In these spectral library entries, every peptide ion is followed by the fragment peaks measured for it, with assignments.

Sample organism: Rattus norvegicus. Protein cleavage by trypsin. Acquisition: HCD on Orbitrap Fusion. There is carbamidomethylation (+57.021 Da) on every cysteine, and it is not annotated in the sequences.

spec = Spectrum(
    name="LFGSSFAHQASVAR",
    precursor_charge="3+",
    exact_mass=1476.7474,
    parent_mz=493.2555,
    Mz=[110.071, 120.081, 136.076, 147.113, 157.134, 173.128, 175.119, 177.103, 185.128, 201.124, 205.097, 207.114, 209.103, 214.082, 233.135, 233.165, 235.108, 246.156, 261.160, 304.130, 333.157, 361.151, 365.172, 384.709, 414.178, 420.226, 432.257, 444.257, 503.294, 508.240, 537.278, 559.259, 571.788, 574.763, 580.793, 587.254, 591.295, 591.792, 600.300, 609.305, 614.329, 625.284, 631.352, 670.305, 671.306, 673.831, 674.330, 678.316, 682.839, 698.301, 715.312, 729.339, 760.414, 768.411, 783.391, 784.387, 786.367, 800.378, 839.448, 873.502, 885.437, 986.511, 987.530, 1073.537],
    abundance=[12, 89, 3, 3, 7, 6, 14, 3, 7, 12, 4, 3, 3, 6, 3, 73, 4, 4, 10, 3, 4, 5, 10, 21, 3, 12, 8, 8, 24, 3, 14, 6, 3, 5, 17, 5, 3, 4, 14, 100, 5, 12, 42, 9, 14, 6, 6, 3, 50, 3, 5, 9, 4, 47, 4, 13, 3, 6, 28, 3, 7, 9, 3, 4],
    annotation=["H immonium", "F immonium", "", "", "", "", "y1", "int. FG-CO", "", "", "int. FG", "int. SF-CO", "int. AH", "", "", "a2", "int. SF", "y2", "b2", "", "", "", "", "y7++", "", "y8++", "y4", "", "y5", "", "y10++", "", "y11-H2O++", "", "y11++", "", "", "", "y12-H2O++", "y12++", "y6-NH3", "", "y6", "", "", "y13-H2O++", "y13-NH3++", "", "y13++", "", "", "", "", "y7", "", "", "", "", "y8", "", "", "y9", "", ""]
)
Estimated probability: 0.99

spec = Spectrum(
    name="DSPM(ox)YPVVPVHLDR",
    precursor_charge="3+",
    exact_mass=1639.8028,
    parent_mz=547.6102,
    Mz=[110.071, 130.050, 136.076, 153.102, 157.133, 167.118, 169.133, 175.071, 175.119, 181.097, 185.128, 195.112, 197.128, 203.066, 213.087, 232.140, 233.126, 245.095, 261.123, 270.648, 280.166, 283.111, 294.181, 296.197, 351.202, 360.194, 368.708, 400.861, 403.231, 408.158, 418.244, 436.294, 439.202, 459.259, 464.287, 480.255, 480.588, 485.251, 495.906, 516.305, 522.569, 535.583, 540.288, 541.587, 597.836, 600.787, 604.280, 630.320, 639.357, 640.370, 649.297, 658.302, 671.314, 703.348, 736.409, 788.332, 800.427, 835.475, 862.466, 869.468, 899.493, 934.551, 1031.596, 1194.695],
    abundance=[8, 4, 8, 5, 6, 15, 17, 16, 15, 8, 5, 9, 27, 5, 11, 18, 6, 31, 5, 16, 4, 7, 8, 11, 10, 5, 38, 22, 10, 15, 8, 7, 22, 10, 13, 22, 25, 4, 15, 17, 21, 7, 29, 25, 10, 11, 21, 24, 15, 5, 8, 18, 17, 17, 100, 5, 18, 16, 4, 5, 11, 6, 18, 5],
    annotation=["H immonium", "", "Y immonium", "", "", "", "", "a2", "y1", "", "", "", "", "b2", "", "", "", "", "", "y4++", "", "", "", "int. PVV", "", "y6-NH3++", "y6++", "", "y3", "int. PM(ox)Y", "y7++", "", "", "y8-NH3++", "", "y12+++", "y12+++ iso1", "", "", "y9++", "", "", "y4", "", "y10++", "", "int. PM(ox)YPV", "", "y5", "", "", "", "", "int. PM(ox)YPVV", "y6", "b7-H2O", "", "y7", "", "", "", "y8", "y9", ""]
)
Estimated probability: 0.99

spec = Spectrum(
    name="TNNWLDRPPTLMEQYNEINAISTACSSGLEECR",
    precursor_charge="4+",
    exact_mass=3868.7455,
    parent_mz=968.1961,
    Mz=[120.081, 133.043, 136.076, 138.054, 168.065, 173.128, 201.123, 204.086, 216.098, 244.093, 330.141, 335.149, 464.191, 516.221, 535.250, 549.218, 593.229, 594.244, 598.304, 626.272, 706.322, 763.341, 784.881, 785.383, 795.370, 801.048, 848.914, 850.371, 887.412, 900.434, 904.463, 930.436, 937.408, 943.457, 945.144, 945.455, 951.436, 952.461, 953.447, 1011.881, 1012.164, 1012.515, 1013.193, 1043.967, 1051.986, 1052.966, 1097.434, 1100.499, 1108.520, 1109.517, 1168.464, 1169.488, 1192.558, 1193.045, 1201.061, 1201.565, 1269.514, 1270.537, 1320.542, 1356.550, 1367.670, 1439.698, 1469.667, 1517.261],
    abundance=[17, 7, 7, 12, 9, 10, 7, 16, 14, 5, 6, 9, 11, 6, 6, 6, 15, 6, 6, 6, 6, 23, 5, 6, 7, 16, 6, 21, 6, 15, 100, 10, 24, 6, 6, 6, 5, 6, 6, 11, 14, 8, 5, 5, 14, 13, 41, 7, 5, 6, 14, 9, 9, 7, 15, 25, 7, 7, 8, 28, 7, 5, 5, 15],
    annotation=["", "C(cam) immonium", "Y immonium", "", "", "int. IS-CO", "int. IS", "", "b2", "int. NE", "b3", "y2", "y3", "b4", "", "y9++", "y4", "", "b10++", "", "y5", "y6", "b13++", "b13++ iso1", "", "", "b14++", "y7", "", "b7", "", "b15++", "y8", "", "", "", "", "", "", "", "", "", "", "", "b17++", "", "y9", "", "b18++", "", "y10", "", "b20-NH3++", "", "b20++", "b20++ iso1", "y11", "", "", "y12", "", "b12", "", ""]
)
Estimated probability: 0.99